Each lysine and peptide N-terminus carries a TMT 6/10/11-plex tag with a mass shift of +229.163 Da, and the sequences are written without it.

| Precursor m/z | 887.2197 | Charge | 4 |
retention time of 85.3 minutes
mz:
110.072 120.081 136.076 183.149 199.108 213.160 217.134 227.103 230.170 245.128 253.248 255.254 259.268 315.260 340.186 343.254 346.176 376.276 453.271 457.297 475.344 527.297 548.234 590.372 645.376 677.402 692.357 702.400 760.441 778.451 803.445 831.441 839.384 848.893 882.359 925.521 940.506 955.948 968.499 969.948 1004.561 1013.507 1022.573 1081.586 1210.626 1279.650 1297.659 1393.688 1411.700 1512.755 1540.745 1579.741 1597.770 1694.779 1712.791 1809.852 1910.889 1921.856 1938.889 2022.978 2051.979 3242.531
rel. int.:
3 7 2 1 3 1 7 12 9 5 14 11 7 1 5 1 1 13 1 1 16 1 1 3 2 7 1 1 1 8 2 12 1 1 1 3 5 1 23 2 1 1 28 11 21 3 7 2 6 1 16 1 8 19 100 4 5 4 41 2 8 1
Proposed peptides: {"LNTSGEHLESNEGDPELLVFIPFTSDVK": "very high"}
PTMs: only the fixed ones
Theoretical neutral mass: 3544.8343 Da
Precursor error: +4.3 ppm
Share of listed intensity explained: 90%
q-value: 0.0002
Observed mass: 3544.850 Da
Order taken from the database: T3-S4, L18-I21
Matched peaks:
ion	m/z
b(14)	1712.791
b(16)	1938.889
y(7)	1022.573
b(7)	968.499
b(9)	1210.626
b(14)-H2O	1694.779
y(2)	475.344
b(12)	1540.745
y(1)	376.276
b(6)	831.441
int(PE)	227.103
b(8)	1081.586
cleaved tag	230.170
b(13)	1597.770
y(5)	778.451
b(17)	2051.979
immonium F	120.081
b(10)	1297.659
int(PF-CO)	217.134
y(4)	677.402
b(11)	1411.700
int(PEL)	340.186
a(16)	1910.889
a(7)	940.506
int(PF)	245.128
b(16)-NH3	1921.856
b(15)	1809.852
y(3)	590.372
immonium H	110.072
b(10)-H2O	1279.650
y(6)	925.521
int(PE-CO)	199.108
b(16)^2	969.948
b(11)-H2O	1393.688
b(4)	645.376
a(6)	803.445
b(1)	343.254
b(5)	702.400
a(12)	1512.755
int(LV)	213.160
int(PFTSD)	548.234
y(7)-H2O	1004.561
int(PELL)	453.271
b(2)	457.297
int(PFT)	346.176
y(5)-H2O	760.441
a(1)	315.260

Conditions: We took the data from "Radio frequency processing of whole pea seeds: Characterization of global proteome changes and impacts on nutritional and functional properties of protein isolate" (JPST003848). The sample is from Lathyrus oleraceus subsp. oleraceus. Experimental condition: material: seed protein isolate. Digestion of the proteins employed trypsin. Which instrument? Q Exactive.